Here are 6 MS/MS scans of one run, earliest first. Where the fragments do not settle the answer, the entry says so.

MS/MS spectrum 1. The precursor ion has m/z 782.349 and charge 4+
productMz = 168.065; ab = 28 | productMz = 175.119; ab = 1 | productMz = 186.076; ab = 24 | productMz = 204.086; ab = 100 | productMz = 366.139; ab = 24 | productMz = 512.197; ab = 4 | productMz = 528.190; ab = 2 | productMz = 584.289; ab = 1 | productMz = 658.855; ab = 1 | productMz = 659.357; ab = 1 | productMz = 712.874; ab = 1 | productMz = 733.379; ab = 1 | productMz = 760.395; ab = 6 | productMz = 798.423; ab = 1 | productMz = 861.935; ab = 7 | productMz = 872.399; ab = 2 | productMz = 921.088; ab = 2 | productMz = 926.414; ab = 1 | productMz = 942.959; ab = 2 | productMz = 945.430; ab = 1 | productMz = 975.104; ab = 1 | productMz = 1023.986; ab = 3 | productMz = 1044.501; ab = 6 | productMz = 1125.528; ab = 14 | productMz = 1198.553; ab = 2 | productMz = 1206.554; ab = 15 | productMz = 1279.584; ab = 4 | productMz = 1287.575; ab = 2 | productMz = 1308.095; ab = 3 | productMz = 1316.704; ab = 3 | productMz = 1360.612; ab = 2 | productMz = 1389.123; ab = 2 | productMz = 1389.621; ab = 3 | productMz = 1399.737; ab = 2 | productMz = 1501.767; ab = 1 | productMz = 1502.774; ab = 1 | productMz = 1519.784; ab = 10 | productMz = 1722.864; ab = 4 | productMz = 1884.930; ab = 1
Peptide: KLN(HexNAc5Hex4Fuc1)YTLSQGHR
Conf.: 90%
Modified residues: an N-glycan of composition HexNAc5Hex4Fuc1 on N3; Bond coverage: 3 of 10
Explained peaks: 204.086 HexNAc, 168.065 HexNAc-2H2O, 366.139 HexHexNAc, 186.076 HexNAc-H2O, 1519.784 Y1, 861.935 Y2²⁺, 760.395 Y1²⁺, 512.197 HexHexNAcFuc, 1722.864 Y2, 1316.704 Y0, 1023.986 Y4²⁺, 942.959 Y3²⁺, 528.190 Hex2HexNAc, 1884.930 Y3, 798.423 y7, 584.289 y5, 659.357 Y0²⁺ isotope, 175.119 y1, 658.855 Y0²⁺

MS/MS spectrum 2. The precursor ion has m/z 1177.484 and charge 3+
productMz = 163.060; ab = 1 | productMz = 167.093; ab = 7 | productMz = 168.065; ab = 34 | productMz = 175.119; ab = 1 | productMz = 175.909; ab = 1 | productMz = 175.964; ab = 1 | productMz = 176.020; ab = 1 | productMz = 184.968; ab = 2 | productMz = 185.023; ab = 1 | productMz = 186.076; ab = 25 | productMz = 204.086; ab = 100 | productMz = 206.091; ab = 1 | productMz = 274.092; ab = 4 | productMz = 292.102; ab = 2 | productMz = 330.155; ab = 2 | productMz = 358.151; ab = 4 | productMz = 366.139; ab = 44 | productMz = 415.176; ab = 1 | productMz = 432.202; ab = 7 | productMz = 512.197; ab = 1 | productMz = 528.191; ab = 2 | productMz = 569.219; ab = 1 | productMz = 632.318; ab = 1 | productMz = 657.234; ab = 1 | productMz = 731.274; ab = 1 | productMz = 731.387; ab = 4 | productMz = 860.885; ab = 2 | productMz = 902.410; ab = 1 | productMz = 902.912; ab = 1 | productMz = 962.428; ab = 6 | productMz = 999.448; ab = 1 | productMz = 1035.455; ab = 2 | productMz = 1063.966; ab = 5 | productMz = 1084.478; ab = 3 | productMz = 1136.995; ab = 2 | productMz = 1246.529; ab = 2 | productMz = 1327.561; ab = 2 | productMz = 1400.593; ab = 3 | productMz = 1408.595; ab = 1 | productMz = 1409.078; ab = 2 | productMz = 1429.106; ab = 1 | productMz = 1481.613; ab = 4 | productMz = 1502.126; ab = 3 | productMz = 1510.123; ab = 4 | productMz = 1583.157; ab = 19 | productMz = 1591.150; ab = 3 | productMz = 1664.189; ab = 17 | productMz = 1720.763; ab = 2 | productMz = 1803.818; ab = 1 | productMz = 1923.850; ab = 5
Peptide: unknown

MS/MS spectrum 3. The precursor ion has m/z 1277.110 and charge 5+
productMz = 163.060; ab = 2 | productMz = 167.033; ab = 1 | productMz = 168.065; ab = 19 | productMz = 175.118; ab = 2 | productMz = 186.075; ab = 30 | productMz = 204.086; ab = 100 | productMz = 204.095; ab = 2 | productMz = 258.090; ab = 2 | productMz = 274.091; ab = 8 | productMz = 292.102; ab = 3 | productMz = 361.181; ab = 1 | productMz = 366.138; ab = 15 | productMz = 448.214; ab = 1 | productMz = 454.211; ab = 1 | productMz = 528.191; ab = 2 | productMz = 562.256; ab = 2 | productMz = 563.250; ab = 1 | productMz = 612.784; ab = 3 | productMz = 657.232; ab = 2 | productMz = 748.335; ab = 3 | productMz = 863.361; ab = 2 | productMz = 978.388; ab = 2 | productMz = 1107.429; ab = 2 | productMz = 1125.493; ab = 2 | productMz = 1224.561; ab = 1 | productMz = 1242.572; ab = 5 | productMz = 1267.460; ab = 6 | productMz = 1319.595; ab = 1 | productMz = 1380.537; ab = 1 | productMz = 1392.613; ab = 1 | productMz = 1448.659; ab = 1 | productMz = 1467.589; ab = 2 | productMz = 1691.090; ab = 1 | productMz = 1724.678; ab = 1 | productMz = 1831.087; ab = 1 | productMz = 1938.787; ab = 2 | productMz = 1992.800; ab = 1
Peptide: unassigned

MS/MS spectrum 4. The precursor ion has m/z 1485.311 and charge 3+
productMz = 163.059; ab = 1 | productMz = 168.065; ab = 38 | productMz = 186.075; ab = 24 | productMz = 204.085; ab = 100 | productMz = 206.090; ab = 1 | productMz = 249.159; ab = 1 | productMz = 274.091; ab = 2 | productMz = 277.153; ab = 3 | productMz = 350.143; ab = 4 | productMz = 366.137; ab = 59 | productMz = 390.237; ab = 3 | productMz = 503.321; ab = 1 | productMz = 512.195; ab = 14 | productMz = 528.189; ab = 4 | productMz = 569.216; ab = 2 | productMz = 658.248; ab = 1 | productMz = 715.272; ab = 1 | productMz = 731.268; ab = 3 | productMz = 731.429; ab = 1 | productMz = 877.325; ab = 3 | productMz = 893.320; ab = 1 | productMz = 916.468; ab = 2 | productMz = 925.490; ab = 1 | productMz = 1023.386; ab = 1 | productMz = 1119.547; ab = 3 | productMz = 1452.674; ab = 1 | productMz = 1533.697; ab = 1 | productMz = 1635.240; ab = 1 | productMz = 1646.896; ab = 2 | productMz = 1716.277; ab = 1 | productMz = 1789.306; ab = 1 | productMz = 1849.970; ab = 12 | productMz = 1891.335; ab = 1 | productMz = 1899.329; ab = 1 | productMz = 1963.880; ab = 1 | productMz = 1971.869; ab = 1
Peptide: YIIILDPAISGNETK with an N-glycan of about 2807 Da, composition not settled
Conf.: 90%
Explained peaks: 204.085 HexNAc, 366.137 HexHexNAc, 168.065 HexNAc-2H2O, 186.075 HexNAc-H2O, 512.195 HexHexNAcFuc, 1849.970 Y1, 528.189 Hex2HexNAc, 390.237 b3, 277.153 b2, 916.468 y9, 1646.896 Y0, 925.490 Y1²⁺, 249.159 a2, 503.321 b4, 731.429 b6

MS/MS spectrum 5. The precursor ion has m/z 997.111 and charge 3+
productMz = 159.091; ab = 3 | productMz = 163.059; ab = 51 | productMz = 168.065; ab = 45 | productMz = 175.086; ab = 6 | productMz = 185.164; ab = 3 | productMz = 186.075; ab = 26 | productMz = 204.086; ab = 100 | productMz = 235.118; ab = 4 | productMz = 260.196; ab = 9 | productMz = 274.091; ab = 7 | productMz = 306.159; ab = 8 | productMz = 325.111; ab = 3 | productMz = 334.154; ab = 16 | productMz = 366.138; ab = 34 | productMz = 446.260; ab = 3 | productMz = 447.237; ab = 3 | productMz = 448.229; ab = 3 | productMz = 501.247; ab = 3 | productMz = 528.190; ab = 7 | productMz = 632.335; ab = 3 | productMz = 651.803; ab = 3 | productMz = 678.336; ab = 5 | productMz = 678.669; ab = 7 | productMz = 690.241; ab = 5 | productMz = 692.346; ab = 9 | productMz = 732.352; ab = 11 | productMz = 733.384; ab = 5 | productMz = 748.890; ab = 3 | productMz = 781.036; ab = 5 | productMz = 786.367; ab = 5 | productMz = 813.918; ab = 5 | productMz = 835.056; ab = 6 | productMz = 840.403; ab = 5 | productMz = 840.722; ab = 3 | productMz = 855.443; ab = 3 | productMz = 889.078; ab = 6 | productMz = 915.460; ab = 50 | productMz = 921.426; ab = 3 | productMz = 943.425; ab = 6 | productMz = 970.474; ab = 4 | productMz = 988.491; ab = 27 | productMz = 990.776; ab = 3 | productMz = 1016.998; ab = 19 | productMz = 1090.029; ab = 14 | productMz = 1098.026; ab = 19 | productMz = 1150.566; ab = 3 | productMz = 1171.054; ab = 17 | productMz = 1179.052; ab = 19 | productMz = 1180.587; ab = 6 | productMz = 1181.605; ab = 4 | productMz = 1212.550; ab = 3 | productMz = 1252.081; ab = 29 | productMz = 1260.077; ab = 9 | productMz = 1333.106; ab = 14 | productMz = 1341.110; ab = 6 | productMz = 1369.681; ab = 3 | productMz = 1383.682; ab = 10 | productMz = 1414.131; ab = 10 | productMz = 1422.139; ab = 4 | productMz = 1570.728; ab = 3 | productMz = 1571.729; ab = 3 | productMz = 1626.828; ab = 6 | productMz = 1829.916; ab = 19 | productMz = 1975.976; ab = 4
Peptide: FWLPHNVTWADLK, glycosylated (about 1362 Da of glycan, composition uncertain)
Conf.: 90%
Explained peaks: 204.086 HexNAc, 915.460 Y1²⁺, 168.065 HexNAc-2H2O, 366.138 HexHexNAc, 988.491 Y1+Fuc²⁺, 186.075 HexNAc-H2O, 1179.052 Y4²⁺, 1016.998 Y2²⁺, 1098.026 Y3²⁺, 1829.916 Y1, 334.154 b2, 1090.029 Y2+Fuc²⁺, 732.352 b12-NH3²⁺, 1260.077 Y5²⁺, 260.196 y2, 306.159 a2, 678.669 Y2³⁺ isotope, 528.190 Hex2HexNAc, 1626.828 Y0, 813.918 Y0²⁺, 678.336 Y2³⁺, 786.367 Y4³⁺, 733.384 y6, 1975.976 Y1+Fuc, 235.118 PH internal, 446.260 y4, 159.091 Imm-W, 448.229 PHNV internal, 447.237 b3, 632.335 y5, 501.247 NVTW internal

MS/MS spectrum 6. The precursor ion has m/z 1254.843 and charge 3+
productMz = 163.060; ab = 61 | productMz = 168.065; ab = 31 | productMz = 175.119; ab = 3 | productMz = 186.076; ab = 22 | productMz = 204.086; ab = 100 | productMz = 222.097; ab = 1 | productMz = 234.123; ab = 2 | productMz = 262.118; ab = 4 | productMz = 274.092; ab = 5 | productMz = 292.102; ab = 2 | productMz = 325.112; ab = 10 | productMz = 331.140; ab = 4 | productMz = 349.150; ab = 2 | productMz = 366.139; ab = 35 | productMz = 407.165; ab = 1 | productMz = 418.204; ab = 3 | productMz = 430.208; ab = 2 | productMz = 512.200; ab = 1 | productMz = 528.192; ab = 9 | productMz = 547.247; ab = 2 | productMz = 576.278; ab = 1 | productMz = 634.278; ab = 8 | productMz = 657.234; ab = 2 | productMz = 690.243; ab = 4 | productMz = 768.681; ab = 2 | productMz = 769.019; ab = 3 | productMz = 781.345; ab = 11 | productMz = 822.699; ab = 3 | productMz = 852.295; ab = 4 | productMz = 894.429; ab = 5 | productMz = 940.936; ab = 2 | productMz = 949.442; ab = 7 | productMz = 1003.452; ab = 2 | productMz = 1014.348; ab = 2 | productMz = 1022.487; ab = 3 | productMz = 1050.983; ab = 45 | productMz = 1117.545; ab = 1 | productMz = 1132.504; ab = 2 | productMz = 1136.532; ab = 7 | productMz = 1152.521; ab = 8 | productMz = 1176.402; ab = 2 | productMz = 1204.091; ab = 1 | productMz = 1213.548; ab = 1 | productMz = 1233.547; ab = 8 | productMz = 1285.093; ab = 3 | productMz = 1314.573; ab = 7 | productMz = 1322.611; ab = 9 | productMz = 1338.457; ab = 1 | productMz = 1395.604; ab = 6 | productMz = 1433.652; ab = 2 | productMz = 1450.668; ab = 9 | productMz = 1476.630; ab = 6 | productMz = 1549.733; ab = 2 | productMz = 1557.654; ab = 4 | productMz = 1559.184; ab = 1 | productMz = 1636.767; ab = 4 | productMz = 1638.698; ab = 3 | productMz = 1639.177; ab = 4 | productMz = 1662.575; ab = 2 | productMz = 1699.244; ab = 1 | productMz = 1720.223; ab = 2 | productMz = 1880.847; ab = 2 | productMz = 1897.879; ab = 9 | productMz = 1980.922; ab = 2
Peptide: NFSVQWNQIFSENER carrying about 1865 Da of N-glycan of unsettled composition
Conf.: 90%
Explained peaks: 204.086 HexNAc, 1050.983 Y1²⁺, 366.139 HexHexNAc, 168.065 HexNAc-2H2O, 186.076 HexNAc-H2O, 781.345 y6, 1897.879 Y0, 1322.611 y10, 528.192 Hex2HexNAc, 1450.668 y11, 1233.547 Y3²⁺, 634.278 y5, 1152.521 Y2²⁺, 1314.573 Y4²⁺, 949.442 Y0²⁺, 1136.532 y9, 1395.604 Y5²⁺, 894.429 y7, 262.118 b2, 1636.767 y13, 331.140 b3-H2O, 1022.487 y8, 175.119 y1, 769.019 Y2³⁺ isotope, 418.204 y3, 822.699 Y3³⁺, 234.123 a2, 1549.733 y12, 547.247 y4, 768.681 Y2³⁺, 349.150 b3, 1433.652 y11-NH3, 430.208 b4-H2O, 576.278 b5, 1117.545 b9

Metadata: Proteins were digested with trypsin. Ions fragmented via HCD.